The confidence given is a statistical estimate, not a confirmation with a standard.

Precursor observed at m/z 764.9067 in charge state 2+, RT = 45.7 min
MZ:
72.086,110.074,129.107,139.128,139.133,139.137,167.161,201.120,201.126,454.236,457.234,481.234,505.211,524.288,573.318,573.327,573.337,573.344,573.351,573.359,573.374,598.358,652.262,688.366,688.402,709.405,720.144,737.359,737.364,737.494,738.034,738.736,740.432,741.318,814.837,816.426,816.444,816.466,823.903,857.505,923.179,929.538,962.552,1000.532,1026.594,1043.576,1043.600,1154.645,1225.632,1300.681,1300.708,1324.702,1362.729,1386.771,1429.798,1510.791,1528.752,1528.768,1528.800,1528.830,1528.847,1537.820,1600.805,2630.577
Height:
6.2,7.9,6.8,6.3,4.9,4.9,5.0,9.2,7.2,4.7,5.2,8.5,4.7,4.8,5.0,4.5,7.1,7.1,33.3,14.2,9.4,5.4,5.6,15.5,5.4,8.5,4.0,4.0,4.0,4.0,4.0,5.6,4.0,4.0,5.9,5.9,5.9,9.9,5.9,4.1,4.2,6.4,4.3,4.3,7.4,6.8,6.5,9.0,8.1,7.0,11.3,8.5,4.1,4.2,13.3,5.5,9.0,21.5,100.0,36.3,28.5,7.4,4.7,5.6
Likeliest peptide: VEEQNLKDLRVW, 99%
Calculated monoisotopic mass: 1527.8045 Da
Error: -3.7 ppm
Share of listed intensity explained: 36%
Bonds covered: 8 of 11
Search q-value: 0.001
Neutral mass: 1527.799 Da
Stretches of unproven order: V1-E2, E3-Q4, L9-R10
Peak labels: 573.351: y4 | 688.366: y5 | 816.466: y6 | 929.538: y7 | 1043.600: y8 | 1300.708: y10 | 1225.632: b10 | 1324.702: b11 | 1154.645: y9-NH3 | 201.126: a2 | 1528.800: precursor

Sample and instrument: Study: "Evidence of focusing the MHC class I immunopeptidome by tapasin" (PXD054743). This sample is of Homo sapiens origin. Conditions of this sample: strain: LCL 721.220; material: B-lymphoblast cell line; genotype: HLA-B*44:02 with tapasin; extract: MHC class I immunoaffinity purified peptides, acid eluted; fraction: 2. Peptides analyzed as is, no protease digest. Instrument of acquisition: TripleTOF 5600.